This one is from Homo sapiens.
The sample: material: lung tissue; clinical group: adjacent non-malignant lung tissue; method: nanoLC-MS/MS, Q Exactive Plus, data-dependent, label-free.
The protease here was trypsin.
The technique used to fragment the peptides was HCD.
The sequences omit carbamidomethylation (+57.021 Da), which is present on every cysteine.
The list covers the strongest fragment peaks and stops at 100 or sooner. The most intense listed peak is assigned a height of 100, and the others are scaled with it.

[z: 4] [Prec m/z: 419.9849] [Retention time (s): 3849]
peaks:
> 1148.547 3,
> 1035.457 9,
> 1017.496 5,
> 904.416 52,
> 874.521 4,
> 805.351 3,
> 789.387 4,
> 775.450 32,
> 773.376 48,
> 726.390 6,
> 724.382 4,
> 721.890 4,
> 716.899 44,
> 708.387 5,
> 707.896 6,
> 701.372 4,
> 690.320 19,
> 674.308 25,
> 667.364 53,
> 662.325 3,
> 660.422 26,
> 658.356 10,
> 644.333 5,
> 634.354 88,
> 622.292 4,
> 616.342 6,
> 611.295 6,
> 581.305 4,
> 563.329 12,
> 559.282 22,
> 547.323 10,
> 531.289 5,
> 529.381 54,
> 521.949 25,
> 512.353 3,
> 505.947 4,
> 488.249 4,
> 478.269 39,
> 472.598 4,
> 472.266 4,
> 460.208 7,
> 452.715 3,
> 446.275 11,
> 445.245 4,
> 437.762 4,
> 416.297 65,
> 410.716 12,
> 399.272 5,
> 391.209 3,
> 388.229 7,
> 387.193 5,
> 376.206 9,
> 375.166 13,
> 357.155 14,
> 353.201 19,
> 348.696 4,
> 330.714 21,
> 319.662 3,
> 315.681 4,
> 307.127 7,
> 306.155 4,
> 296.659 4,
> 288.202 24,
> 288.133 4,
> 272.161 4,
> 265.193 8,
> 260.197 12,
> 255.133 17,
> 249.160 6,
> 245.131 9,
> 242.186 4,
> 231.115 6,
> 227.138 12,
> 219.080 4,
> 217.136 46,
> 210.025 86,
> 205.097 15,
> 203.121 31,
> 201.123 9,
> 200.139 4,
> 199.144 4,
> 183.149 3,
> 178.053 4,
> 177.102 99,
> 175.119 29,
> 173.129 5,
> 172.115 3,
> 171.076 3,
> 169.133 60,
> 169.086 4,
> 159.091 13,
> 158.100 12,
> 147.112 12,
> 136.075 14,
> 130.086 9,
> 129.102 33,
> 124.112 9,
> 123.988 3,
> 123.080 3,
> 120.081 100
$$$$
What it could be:
- IMVSRSEVDMLKIR	99%
Mods: none
Molecular formula: C71H129N21O21S2
Monoisotopic mass: 1675.9113 Da
Matched intensity: 33%
Bond coverage: 10 of 13
Order not shown by the fragments: S4-E7
Marked peaks: 175.119 y(1), 288.202 y(2), 416.297 y(3), 529.381 y(4), 265.193 y(4)(2+), 660.422 y(5), 330.714 y(5)(2+), 775.450 y(6), 388.229 y(6)(2+), 874.521 y(7), 437.762 y(7)(2+), 667.364 y(11)(2+), 445.245 y(11)(3+), 716.899 y(12)(2+), 478.269 y(12)(3+), 521.949 y(13)(3+), 245.131 b(2), 1017.496 b(9), 1148.547 b(10), 399.272 y(3)-NH3, 200.139 y(3)-NH3(2+), 512.353 y(4)-NH3, 658.356 y(11)-H2O(2+), 707.896 y(12)-H2O(2+), 708.387 y(12)-NH3(2+), 217.136 a(2), 488.249 internal DMLK